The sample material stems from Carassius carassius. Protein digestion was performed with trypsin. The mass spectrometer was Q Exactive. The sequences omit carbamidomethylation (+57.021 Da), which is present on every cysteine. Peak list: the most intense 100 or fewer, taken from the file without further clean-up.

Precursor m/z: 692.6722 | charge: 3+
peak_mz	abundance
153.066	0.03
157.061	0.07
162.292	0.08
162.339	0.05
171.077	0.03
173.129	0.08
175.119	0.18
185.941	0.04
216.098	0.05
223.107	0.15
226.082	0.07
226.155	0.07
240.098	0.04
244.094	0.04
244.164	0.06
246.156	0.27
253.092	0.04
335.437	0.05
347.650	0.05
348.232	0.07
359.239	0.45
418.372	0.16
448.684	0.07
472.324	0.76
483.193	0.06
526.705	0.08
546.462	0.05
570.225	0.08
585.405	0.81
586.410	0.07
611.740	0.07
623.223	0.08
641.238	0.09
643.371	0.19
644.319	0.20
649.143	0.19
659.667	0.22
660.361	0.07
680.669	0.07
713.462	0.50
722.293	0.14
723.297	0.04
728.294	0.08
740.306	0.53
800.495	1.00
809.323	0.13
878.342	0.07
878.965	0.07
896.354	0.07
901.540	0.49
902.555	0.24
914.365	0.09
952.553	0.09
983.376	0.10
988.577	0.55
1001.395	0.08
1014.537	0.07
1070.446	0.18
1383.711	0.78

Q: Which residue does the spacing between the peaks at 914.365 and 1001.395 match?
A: The peaks are 87.030 apart, matching serine (S) with residue mass 87.032.

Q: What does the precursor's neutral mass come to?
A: (m/z − 1.00728) × 3 = 2074.995 Da.

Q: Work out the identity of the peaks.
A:
  175.119 y1
  216.098 int(SQ)
  246.156 y2
  253.092 int(HD)
  359.239 y3
  448.684 b8-H2O++
  472.324 y4
  585.405 y5
  586.410 y5 isotope
  623.223 b5-H2O
  641.238 b5
  713.462 y6
  722.293 b6-H2O
  723.297 b6-H2O isotope
  740.306 b6
  800.495 y7
  809.323 b7-H2O
  896.354 b8-H2O
  901.540 y8
  914.365 b8
  983.376 b9-H2O
  988.577 y9
  1001.395 b9

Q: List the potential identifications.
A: EMQHDVSSSSSTSQLLLAR, probability 0.99

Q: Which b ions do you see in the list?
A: b5, b6, b8 and b9.

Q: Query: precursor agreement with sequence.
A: The mass error is -0.3 ppm, as the calculated m/z is 692.6724.